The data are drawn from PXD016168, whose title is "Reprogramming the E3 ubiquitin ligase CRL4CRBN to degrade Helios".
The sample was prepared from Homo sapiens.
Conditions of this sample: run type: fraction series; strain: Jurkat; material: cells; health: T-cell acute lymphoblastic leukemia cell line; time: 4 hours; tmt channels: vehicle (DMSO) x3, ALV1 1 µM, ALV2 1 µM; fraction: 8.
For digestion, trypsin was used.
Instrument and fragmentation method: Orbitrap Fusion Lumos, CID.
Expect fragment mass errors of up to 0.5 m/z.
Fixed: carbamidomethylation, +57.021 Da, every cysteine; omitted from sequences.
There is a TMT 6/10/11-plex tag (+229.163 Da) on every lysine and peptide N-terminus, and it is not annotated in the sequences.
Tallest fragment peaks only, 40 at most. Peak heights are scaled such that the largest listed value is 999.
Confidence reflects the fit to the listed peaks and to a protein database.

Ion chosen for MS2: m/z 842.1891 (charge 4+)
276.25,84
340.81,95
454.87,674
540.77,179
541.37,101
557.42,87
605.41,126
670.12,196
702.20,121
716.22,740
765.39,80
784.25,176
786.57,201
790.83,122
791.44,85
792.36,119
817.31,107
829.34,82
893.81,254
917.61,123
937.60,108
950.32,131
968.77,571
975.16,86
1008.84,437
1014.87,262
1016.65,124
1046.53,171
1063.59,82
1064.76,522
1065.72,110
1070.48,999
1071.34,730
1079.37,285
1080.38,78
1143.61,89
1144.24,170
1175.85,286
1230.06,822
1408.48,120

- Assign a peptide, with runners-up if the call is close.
  1. LTLTQMVGKPEELEEEGDVEEGYRR - confident

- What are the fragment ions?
  m/z 276.25: y4++
m/z 340.81: y5++
m/z 454.87: y7++
m/z 540.77: y9++
m/z 605.41: y10++
m/z 670.12: y11++
m/z 790.83: y13++
m/z 968.77: y16++
m/z 765.39: y17+++
m/z 1175.85: y18++
m/z 784.25: y18+++
m/z 817.31: y19+++
m/z 937.60: y22+++
m/z 975.16: y23+++
m/z 1008.84: y24+++
m/z 557.42: b3
m/z 786.57: b5
m/z 917.61: b6
m/z 1016.65: b7
m/z 716.22: b9++
m/z 829.34: b11++
m/z 893.81: b12++
m/z 950.32: b13++
m/z 1014.87: b14++
m/z 1079.37: b15++
m/z 1143.61: b16++
m/z 1230.06: b18++
m/z 1408.48: b21++
m/z 1064.76: b24+++
m/z 792.36: y6-NH3
m/z 1063.59: y9-NH3
m/z 1070.48: b15-H2O++

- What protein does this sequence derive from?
  DNA repair endonuclease XPF (ERCC4, Q92889), residues 492 to 516.

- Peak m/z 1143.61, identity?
  The ion b16++ gives the peak at m/z 1143.61; it corresponds to the first 16 residues (LTLTQMVGKPEELEEE), charge 2+.